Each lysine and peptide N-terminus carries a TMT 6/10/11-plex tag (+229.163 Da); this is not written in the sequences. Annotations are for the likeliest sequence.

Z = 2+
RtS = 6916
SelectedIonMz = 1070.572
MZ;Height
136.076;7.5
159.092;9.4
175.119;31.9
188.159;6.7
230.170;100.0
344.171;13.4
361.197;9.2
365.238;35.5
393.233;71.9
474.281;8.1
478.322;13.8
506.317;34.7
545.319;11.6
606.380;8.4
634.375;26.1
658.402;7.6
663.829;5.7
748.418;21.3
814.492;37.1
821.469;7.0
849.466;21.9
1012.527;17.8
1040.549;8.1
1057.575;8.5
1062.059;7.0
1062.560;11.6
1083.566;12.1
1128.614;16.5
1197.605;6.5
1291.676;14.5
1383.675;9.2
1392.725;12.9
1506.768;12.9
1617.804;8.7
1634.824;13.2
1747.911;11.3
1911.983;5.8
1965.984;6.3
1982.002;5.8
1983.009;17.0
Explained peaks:
136.076 → imm Y
159.092 → imm W
175.119 → y1
230.170 → whole tag
344.171 → y2-NH3
361.197 → y2
365.238 → a1
393.233 → b1
474.281 → y3
478.322 → a2
506.317 → b2
545.319 → y4
606.380 → a3
634.375 → b3
658.402 → y5
748.418 → b4
814.492 → y7
821.469 → a5
849.466 → b5
1012.527 → b6
1040.549 → y9-NH3
1057.575 → y9
1062.059 → precursor-NH3(2+)
1062.560 → precursor-NH3(2+)+i
1083.566 → b7
1128.614 → y10
1197.605 → b8
1291.676 → y11
1383.675 → b10
1392.725 → y12
1506.768 → y13
1617.804 → y14-NH3
1634.824 → y14
1747.911 → y15
ID: YLQNTYANEGVLALWR, 99%
Modifications: only the fixed ones
Formula: C96[13C]4H151N24[15N]O27
Matched intensity: 93%
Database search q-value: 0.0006
Protein's organism: Drosophila melanogaster
Neutral mass: 2139.129 Da
Order not shown by the fragments: none

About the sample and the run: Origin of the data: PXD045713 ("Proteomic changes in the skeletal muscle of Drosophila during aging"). Sample: Drosophila melanogaster. Sample details: run type: fraction series; strain: w1118; material: thorax (skeletal muscle), male; mixed conditions: age 1 week and 8 weeks; fraction: 7. The enzyme used for digestion was trypsin. The fragmentation method was HCD, and the measurements were made on Orbitrap Fusion.